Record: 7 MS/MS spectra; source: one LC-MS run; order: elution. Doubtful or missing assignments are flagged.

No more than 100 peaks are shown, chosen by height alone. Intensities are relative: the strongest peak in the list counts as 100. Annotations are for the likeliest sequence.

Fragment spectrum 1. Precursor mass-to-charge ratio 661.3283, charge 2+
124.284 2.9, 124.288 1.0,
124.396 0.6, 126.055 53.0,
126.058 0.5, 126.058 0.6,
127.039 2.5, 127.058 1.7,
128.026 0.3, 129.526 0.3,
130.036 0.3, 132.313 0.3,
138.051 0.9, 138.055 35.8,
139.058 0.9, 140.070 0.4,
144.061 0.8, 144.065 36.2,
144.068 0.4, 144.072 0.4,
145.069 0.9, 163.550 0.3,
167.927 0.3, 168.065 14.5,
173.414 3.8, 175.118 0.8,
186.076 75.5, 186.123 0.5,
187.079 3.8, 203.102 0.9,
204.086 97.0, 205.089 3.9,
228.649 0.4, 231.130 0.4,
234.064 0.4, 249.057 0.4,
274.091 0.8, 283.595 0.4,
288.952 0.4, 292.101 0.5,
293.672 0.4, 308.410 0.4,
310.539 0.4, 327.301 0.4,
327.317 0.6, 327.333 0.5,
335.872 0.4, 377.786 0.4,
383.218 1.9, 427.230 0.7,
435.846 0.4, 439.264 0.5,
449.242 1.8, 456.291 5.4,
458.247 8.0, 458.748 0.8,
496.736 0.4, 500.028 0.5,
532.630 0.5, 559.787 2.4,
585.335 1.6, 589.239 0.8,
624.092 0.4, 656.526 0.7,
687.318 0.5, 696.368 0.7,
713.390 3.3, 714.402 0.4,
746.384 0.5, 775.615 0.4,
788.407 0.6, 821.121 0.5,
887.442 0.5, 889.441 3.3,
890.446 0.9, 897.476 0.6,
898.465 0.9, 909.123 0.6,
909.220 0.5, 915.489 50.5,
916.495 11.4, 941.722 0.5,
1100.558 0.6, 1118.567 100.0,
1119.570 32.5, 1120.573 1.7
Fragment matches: {"456.291": "y4", "585.335": "y5", "713.390": "y6", "138.055": "HexNAc fragment oxonium", "144.065": "HexNAc fragment oxonium", "168.065": "HexNAc-2H2O oxonium", "186.076": "HexNAc-H2O oxonium", "204.086": "HexNAc oxonium", "458.247": "Y0^2", "559.787": "Y1^2", "915.489": "Y0", "1118.567": "Y1", "139.058": "HexNAc fragment oxonium isotope", "145.069": "HexNAc fragment oxonium isotope", "187.079": "HexNAc-H2O oxonium isotope", "205.089": "HexNAc oxonium isotope", "458.748": "Y0^2 isotope", "916.495": "Y0 isotope", "1119.570": "Y1 isotope", "1120.573": "Y1 2nd isotope"}
Interpretation: TTQEPLAR + O-linked sugar of composition HexNAc2 (+406.159 Da) (site open)
Estimated probability: 0.90
Also possible: none close

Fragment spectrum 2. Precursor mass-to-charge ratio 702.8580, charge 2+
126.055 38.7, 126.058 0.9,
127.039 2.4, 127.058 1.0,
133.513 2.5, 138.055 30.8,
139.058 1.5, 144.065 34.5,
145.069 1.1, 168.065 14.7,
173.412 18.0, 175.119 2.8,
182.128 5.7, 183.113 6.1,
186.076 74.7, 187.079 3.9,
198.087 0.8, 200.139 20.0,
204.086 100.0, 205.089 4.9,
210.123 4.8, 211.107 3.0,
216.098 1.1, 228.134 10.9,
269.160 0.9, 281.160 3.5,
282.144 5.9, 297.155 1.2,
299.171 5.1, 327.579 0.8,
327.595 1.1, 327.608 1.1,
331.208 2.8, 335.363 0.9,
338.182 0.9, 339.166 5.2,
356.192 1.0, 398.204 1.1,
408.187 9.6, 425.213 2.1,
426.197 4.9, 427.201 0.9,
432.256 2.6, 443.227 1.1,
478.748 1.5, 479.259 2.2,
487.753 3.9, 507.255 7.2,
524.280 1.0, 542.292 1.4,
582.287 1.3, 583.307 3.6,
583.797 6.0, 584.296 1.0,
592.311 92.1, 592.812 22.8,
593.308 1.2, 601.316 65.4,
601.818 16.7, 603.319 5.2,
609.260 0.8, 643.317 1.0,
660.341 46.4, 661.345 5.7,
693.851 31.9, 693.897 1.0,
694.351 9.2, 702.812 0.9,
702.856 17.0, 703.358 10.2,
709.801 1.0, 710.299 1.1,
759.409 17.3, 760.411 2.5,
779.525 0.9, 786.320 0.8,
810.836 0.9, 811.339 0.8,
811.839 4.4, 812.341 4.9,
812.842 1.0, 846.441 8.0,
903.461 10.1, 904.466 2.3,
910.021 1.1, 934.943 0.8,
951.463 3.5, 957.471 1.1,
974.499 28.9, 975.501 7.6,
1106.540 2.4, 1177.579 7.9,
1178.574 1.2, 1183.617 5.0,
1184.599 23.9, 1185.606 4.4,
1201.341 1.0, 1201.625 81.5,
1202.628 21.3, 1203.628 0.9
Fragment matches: {"175.119": "y1", "331.208": "y3", "432.256": "y4", "603.319": "y6", "660.341": "y7", "759.409": "y8", "846.441": "y9", "903.461": "y10", "974.499": "y11", "487.753": "y11^2", "228.134": "b2", "299.171": "b3", "356.192": "b4", "443.227": "b5", "542.292": "b6", "957.471": "y11-NH3", "478.748": "y11-H2O^2", "210.123": "b2-H2O", "211.107": "b2-NH3", "281.160": "b3-H2O", "282.144": "b3-NH3", "339.166": "b4-NH3", "425.213": "b5-H2O", "426.197": "b5-NH3", "582.287": "b7-NH3", "200.139": "a2", "138.055": "HexNAc fragment oxonium", "144.065": "HexNAc fragment oxonium", "168.065": "HexNAc-2H2O oxonium", "186.076": "HexNAc-H2O oxonium", "204.086": "HexNAc oxonium", "601.316": "Y0^2", "1201.625": "Y0", "702.856": "parent^2", "198.087": "internal-NT-H2O", "216.098": "internal-NT", "139.058": "HexNAc fragment oxonium isotope", "145.069": "HexNAc fragment oxonium isotope", "187.079": "HexNAc-H2O oxonium isotope", "205.089": "HexNAc oxonium isotope", "427.201": "b5-NH3 isotope", "601.818": "Y0^2 isotope", "661.345": "y7 isotope", "703.358": "parent^2 isotope", "760.411": "y8 isotope", "904.466": "y10 isotope", "975.501": "y11 isotope", "1202.628": "Y0 isotope", "1203.628": "Y0 2nd isotope"}
Interpretation: QVAGSVGGNTGVR and O-linked sugar of composition HexNAc1 (+203.079 Da), position not fixed by the fragments
Estimated probability: 0.90
Also possible: none close

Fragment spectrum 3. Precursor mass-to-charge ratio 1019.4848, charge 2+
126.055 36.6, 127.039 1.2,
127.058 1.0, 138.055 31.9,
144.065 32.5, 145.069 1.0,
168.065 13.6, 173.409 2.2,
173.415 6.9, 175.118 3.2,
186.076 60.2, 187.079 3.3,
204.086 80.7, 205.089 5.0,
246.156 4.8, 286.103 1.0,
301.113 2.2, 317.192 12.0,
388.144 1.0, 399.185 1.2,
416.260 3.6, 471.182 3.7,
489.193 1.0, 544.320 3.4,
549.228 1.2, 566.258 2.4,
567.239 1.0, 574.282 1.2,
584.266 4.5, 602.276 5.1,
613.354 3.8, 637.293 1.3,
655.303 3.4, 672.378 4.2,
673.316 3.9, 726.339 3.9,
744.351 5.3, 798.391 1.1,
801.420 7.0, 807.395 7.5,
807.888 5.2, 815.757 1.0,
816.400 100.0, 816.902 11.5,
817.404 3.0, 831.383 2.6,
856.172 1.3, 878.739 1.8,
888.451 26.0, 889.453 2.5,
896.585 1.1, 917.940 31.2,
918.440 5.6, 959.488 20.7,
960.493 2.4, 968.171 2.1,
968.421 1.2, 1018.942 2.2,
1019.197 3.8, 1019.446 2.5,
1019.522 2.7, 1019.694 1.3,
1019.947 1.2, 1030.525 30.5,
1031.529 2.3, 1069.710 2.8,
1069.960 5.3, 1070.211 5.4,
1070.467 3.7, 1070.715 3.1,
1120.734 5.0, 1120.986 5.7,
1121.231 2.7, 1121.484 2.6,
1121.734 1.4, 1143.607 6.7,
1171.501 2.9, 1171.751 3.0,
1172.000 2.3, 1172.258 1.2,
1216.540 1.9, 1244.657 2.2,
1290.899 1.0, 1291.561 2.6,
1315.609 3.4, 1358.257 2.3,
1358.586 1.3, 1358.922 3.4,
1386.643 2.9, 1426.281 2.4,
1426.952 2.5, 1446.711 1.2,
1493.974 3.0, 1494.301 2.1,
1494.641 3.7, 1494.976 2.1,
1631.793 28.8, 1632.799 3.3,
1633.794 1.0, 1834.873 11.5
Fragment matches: {"175.118": "y1", "246.156": "y2", "317.192": "y3", "416.260": "y4", "544.320": "y5", "672.378": "y6", "801.420": "y7", "888.451": "y8", "959.488": "y9", "1030.525": "y10", "1143.607": "y11", "1244.657": "y12", "1446.711": "y14", "301.113": "b3", "388.144": "b4", "602.276": "b6", "673.316": "b7", "744.351": "b8", "831.383": "b9", "1216.540": "b12", "1315.609": "b13", "1386.643": "b14", "471.182": "b5-H2O", "584.266": "b6-H2O", "655.303": "b7-H2O", "726.339": "b8-H2O", "574.282": "a6", "138.055": "HexNAc fragment oxonium", "144.065": "HexNAc fragment oxonium", "168.065": "HexNAc-2H2O oxonium", "186.076": "HexNAc-H2O oxonium", "204.086": "HexNAc oxonium", "816.400": "Y0^2", "917.940": "Y1^2", "1631.793": "Y0", "1834.873": "Y1", "145.069": "HexNAc fragment oxonium isotope", "187.079": "HexNAc-H2O oxonium isotope", "205.089": "HexNAc oxonium isotope", "816.902": "Y0^2 isotope", "817.404": "Y0^2 2nd isotope", "889.453": "y8 isotope", "918.440": "Y1^2 isotope", "960.493": "y9 isotope", "1031.529": "y10 isotope", "1632.799": "Y0 isotope", "1633.794": "Y0 2nd isotope"}
Interpretation: GQDSTIAASEQQVAAR and O-linked sugar of composition HexNAc2 (+406.159 Da), position not fixed by the fragments
Estimated probability: 0.90
Also possible: none close

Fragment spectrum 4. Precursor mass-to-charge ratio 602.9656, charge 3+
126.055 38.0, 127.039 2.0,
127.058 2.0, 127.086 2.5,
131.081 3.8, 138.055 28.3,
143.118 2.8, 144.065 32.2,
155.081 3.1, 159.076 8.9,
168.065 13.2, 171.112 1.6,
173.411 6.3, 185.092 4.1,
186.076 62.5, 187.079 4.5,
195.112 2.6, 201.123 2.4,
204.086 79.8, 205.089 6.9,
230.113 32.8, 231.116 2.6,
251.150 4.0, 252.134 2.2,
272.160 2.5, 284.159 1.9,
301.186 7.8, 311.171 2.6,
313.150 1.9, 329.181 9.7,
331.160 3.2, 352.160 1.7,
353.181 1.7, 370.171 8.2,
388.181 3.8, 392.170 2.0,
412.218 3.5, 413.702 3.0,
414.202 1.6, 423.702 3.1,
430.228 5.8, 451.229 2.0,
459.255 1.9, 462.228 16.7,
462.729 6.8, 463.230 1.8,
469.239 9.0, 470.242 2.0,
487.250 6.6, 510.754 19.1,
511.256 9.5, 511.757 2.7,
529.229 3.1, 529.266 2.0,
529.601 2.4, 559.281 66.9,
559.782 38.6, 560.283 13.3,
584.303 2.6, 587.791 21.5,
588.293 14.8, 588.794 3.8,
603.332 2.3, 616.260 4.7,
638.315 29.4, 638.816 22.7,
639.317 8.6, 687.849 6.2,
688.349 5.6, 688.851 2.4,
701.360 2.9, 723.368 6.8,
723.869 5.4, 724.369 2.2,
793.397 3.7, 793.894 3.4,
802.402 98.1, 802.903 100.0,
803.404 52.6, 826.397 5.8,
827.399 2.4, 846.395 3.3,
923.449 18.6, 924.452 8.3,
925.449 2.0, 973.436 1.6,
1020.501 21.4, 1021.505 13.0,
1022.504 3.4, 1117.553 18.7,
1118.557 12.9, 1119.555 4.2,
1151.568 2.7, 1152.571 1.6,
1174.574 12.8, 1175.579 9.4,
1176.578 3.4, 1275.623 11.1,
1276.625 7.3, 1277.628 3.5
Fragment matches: {"392.170": "y3", "529.229": "y4", "616.260": "y5", "826.397": "y7", "413.702": "y7^2", "923.449": "y8", "462.228": "y8^2", "1020.501": "y9", "510.754": "y9^2", "1117.553": "y10", "559.281": "y10^2", "1174.574": "y11", "587.791": "y11^2", "1275.623": "y12", "638.315": "y12^2", "687.849": "y13^2", "723.368": "y14^2", "159.076": "b2", "230.113": "b3", "329.181": "b4", "430.228": "b5", "487.250": "b6", "584.303": "b7", "311.171": "b4-H2O", "412.218": "b5-H2O", "469.239": "b6-H2O", "131.081": "a2", "301.186": "a4", "459.255": "a6", "138.055": "HexNAc fragment oxonium", "144.065": "HexNAc fragment oxonium", "168.065": "HexNAc-2H2O oxonium", "186.076": "HexNAc-H2O oxonium", "204.086": "HexNAc oxonium", "802.402": "Y0^2", "127.086": "internal-GP-CO", "143.118": "internal-AV-CO", "155.081": "internal-GP", "171.112": "internal-AV", "195.112": "internal-PP", "201.123": "internal-VT", "252.134": "internal-GPP", "272.160": "internal-AVT", "353.181": "internal-TGPP", "187.079": "HexNAc-H2O oxonium isotope", "205.089": "HexNAc oxonium isotope", "231.116": "b3 isotope", "414.202": "y7^2 isotope", "462.729": "y8^2 isotope", "463.230": "y8^2 2nd isotope", "470.242": "b6-H2O isotope", "511.256": "y9^2 isotope", "511.757": "y9^2 2nd isotope", "559.782": "y10^2 isotope", "560.283": "y10^2 2nd isotope", "588.293": "y11^2 isotope", "588.794": "y11^2 2nd isotope", "638.816": "y12^2 isotope", "639.317": "y12^2 2nd isotope", "688.349": "y13^2 isotope", "688.851": "y13^2 2nd isotope", "723.869": "y14^2 isotope", "724.369": "y14^2 2nd isotope", "802.903": "Y0^2 isotope", "803.404": "Y0^2 2nd isotope", "827.399": "y7 isotope", "924.452": "y8 isotope", "925.449": "y8 2nd isotope", "1021.505": "y9 isotope", "1022.504": "y9 2nd isotope", "1118.557": "y10 isotope", "1119.555": "y10 2nd isotope", "1175.579": "y11 isotope", "1176.578": "y11 2nd isotope", "1276.625": "y12 isotope", "1277.628": "y12 2nd isotope"}
Interpretation: SAAVTGPPPPLSHC(cam)GR, carrying O-linked sugar of composition HexNAc1 (+203.079 Da) at an undetermined site
Estimated probability: 0.90
Also possible: none close

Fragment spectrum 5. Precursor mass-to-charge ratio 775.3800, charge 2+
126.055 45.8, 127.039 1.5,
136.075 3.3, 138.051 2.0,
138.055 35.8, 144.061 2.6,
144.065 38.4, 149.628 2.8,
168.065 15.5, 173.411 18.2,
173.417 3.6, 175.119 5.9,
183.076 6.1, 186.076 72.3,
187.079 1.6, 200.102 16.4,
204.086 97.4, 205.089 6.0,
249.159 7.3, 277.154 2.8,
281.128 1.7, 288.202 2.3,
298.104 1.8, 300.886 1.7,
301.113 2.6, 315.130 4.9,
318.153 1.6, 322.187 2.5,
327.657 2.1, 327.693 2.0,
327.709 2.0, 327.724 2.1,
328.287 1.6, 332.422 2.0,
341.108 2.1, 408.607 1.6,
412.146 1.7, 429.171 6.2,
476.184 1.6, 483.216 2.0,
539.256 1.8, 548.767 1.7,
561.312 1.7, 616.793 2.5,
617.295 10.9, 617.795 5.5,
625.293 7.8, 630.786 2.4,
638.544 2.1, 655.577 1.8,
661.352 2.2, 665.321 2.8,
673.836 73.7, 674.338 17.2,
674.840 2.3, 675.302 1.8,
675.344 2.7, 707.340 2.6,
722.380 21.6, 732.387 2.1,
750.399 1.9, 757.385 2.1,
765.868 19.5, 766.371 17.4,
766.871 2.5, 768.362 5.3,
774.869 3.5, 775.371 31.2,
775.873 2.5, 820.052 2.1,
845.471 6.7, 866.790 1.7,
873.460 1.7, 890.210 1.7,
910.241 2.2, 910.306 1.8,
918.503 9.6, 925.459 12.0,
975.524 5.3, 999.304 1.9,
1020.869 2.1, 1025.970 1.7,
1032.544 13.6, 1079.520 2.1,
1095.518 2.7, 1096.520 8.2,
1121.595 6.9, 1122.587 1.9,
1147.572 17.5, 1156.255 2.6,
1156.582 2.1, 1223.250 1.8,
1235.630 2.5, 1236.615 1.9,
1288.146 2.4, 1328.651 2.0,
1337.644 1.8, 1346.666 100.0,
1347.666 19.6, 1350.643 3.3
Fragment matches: {"175.119": "y1", "322.187": "y2", "722.380": "y6", "918.503": "y8", "975.524": "y9", "1032.544": "y10", "1147.572": "y11", "200.102": "b2", "315.130": "b3", "429.171": "b5", "625.293": "b7", "183.076": "b2-NH3", "298.104": "b3-NH3", "412.146": "b5-NH3", "138.055": "HexNAc fragment oxonium", "144.065": "HexNAc fragment oxonium", "168.065": "HexNAc-2H2O oxonium", "186.076": "HexNAc-H2O oxonium", "204.086": "HexNAc oxonium", "673.836": "Y0^2", "1346.666": "Y0", "301.113": "internal-QDG", "187.079": "HexNAc-H2O oxonium isotope", "205.089": "HexNAc oxonium isotope", "674.338": "Y0^2 isotope", "674.840": "Y0^2 2nd isotope", "675.344": "Y0^2 3rd isotope", "1347.666": "Y0 isotope"}
Interpretation: AQDGGPVGT(O-HexNAc1)ELFR
Estimated probability: 0.90
Also possible: none close
Mods: O-linked sugar of composition HexNAc1 on T9; Species: Homo sapiens; Order taken from the database: A1-Q2, P6-V7, G8-L11

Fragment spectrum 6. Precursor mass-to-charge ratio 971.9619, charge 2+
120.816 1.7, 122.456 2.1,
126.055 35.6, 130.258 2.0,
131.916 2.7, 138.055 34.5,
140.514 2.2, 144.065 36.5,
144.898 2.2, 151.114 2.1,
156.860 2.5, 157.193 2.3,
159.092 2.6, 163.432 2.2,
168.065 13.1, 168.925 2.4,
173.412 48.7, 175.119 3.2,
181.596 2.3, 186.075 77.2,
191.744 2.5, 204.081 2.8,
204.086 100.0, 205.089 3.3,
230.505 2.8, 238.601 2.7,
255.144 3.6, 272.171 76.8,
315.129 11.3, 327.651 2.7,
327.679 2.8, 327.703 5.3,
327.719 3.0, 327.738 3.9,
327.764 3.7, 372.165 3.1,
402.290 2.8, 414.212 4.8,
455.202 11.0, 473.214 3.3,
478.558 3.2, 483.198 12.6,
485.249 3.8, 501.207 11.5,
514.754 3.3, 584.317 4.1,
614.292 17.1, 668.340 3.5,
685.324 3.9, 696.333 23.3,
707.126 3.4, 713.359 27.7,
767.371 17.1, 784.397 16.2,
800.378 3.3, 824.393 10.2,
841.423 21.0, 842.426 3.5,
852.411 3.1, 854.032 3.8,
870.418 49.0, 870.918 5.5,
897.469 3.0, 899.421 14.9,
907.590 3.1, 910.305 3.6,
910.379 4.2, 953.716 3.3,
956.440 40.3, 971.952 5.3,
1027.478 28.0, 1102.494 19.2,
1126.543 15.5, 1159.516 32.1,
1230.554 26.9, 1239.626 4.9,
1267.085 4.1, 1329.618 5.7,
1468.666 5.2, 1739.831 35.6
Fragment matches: {"175.119": "y1", "272.171": "y2", "899.421": "y9", "956.440": "y10", "1027.478": "y11", "1126.543": "y12", "1239.626": "y13", "315.129": "b3", "501.207": "b4", "614.292": "b5", "713.359": "b6", "784.397": "b7", "841.423": "b8", "1468.666": "b15", "255.144": "y2-NH3", "483.198": "b4-H2O", "696.333": "b6-NH3", "767.371": "b7-NH3", "824.393": "b8-NH3", "473.214": "a4", "138.055": "HexNAc fragment oxonium", "144.065": "HexNAc fragment oxonium", "168.065": "HexNAc-2H2O oxonium", "186.075": "HexNAc-H2O oxonium", "204.086": "HexNAc oxonium", "870.418": "Y0^2", "1739.831": "Y0", "971.952": "parent^2", "372.165": "internal-ANW", "414.212": "internal-NWL", "485.249": "internal-ANWL", "159.092": "imm W", "205.089": "HexNAc oxonium isotope", "842.426": "b8 isotope", "870.918": "Y0^2 isotope"}
Interpretation: EANWLVAGPGAET(O-HexNAc1)GDPR
Estimated probability: 0.90
Also possible: none close
Mods: O-linked sugar of composition HexNAc1 on T13; Species: Homo sapiens; Order taken from the database: E1-N3, P9-D15

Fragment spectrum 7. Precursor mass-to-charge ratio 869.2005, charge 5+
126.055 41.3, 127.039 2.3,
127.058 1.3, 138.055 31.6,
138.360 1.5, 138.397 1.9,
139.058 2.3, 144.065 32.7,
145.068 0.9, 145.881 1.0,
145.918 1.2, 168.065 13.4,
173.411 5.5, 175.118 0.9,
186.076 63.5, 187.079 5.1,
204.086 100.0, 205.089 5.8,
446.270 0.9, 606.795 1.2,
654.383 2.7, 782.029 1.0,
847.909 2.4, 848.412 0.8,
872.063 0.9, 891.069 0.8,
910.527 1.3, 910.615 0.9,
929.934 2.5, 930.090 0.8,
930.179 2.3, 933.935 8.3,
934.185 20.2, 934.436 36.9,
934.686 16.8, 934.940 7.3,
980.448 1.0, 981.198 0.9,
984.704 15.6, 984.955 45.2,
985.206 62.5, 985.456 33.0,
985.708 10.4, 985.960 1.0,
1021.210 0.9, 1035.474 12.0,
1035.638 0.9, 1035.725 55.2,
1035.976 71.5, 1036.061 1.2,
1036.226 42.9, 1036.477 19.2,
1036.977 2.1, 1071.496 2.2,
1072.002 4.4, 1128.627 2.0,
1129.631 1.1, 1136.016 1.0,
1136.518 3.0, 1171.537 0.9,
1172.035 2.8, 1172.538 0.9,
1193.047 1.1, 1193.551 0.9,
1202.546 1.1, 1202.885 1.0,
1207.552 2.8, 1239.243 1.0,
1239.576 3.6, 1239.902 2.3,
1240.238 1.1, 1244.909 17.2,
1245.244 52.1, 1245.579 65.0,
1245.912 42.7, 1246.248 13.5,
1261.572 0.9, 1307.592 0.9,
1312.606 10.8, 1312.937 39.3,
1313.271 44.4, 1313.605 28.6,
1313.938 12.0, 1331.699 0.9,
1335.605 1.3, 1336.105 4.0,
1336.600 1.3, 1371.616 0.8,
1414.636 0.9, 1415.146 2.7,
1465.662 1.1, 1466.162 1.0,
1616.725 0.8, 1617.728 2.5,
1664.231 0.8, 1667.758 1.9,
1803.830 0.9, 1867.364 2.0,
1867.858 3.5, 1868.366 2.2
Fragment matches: no ion series assigned
Interpretation: no reliable match

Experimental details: Derived from Homo sapiens. Method development for quantitative O-glycoproteomics using data-independent acquisition with a spectral library of core1 O-glycopeptides built from cell lines and human serum. Sample details: material: cells; extract: tryptic digest, VVA lectin enrichment (Tn glycopeptides). Digestion: trypsin. Instrument and fragmentation method: Orbitrap Fusion, HCD.